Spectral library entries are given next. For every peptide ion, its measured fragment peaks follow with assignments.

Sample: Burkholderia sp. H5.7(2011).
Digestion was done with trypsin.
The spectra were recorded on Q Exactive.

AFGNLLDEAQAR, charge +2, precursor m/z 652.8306
120.0807: 59 <imm(F)>; 129.1020: 13; 136.0748: 5; 172.0715: 11 <internal-GN>;
175.1190: 21 <y1>; 187.1443: 6; 191.1173: 58 <a2>; 201.1226: 39 <internal-LD-CO>;
219.1125: 24 <b2>; 228.1328: 6 <internal-NL>; 229.1179: 6 <internal-LD>; 233.1644: 14;
246.1546: 5 <y2>; 261.1598: 12; 276.1316: 5 <b3>; 285.1544: 10 <internal-GNL>;
303.6663: 16; 319.1387: 6 <internal-FGN>; 345.1544: 11; 374.2111: 6 <y3>;
390.1730: 5 <b4>; 445.2496: 21 <y4>; 458.2388: 13 <y8²⁺>; 503.2586: 6 <b5>;
574.2898: 31 <y5>; 575.3038: 7; 643.8234: 5 <parent-H2O²⁺>; 685.3616: 24;
686.3515: 14; 689.3192: 72 <y6>; 705.3727: 5; 772.3918: 19;
802.4031: 100 <y7>; 818.4493: 6; 915.4866: 21 <y8>; 942.4898: 7;
1029.5249: 12 <y9>; 1043.5431: 17; 1069.5217: 11 <y10-NH3>; 1086.5510: 52 <y10>
Match confidence: near certain

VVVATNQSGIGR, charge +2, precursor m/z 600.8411
86.0971: 14 <imm(L/I)>; 127.0869: 23; 129.1027: 13; 143.1181: 16 <internal-VA-CO>;
171.1136: 20 <internal-VA>; 171.1494: 85 <a2>; 175.0909: 16; 175.1191: 22 <y1>;
182.1290: 13; 183.1133: 17; 199.1444: 100 <b2>; 200.1397: 37;
210.1239: 16; 228.1347: 22 <internal-GIG>; 232.1412: 14 <y2>; 298.2130: 24 <b3>;
310.1761: 16; 374.2509: 16; 402.2464: 11 <y4>; 437.2437: 8;
443.2301: 9 <y9-H2O²⁺>; 476.2507: 9; 486.7767: 9; 489.2790: 36 <y5>;
492.7652: 13 <y10-H2O²⁺>; 575.3146: 9; 591.3376: 37; 591.8340: 38 <parent-H2O²⁺>;
617.3386: 17 <y6>; 673.3997: 25; 731.3813: 30 <y7>; 784.4594: 8;
802.4434: 23; 832.4281: 68 <y8>; 873.4809: 43; 885.4553: 8 <y9-H2O>;
903.4659: 92 <y9>; 972.5499: 50; 996.4783: 16; 1002.5341: 100 <y10>
Match confidence: near certain